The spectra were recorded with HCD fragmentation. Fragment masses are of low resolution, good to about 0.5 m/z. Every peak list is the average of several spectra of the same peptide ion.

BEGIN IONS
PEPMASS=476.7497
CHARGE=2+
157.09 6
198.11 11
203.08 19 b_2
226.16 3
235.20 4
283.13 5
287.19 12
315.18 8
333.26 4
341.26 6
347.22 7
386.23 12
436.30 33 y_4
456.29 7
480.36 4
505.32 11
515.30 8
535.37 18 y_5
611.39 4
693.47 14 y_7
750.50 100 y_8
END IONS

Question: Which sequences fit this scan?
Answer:
1) AMGSAVAFAK, secure

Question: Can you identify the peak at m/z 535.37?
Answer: The signal at m/z 535.37 is annotated y_5: the last 5 residues (VAFAK), charge 1+.

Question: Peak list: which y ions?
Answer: y4, y5, y7 and y8.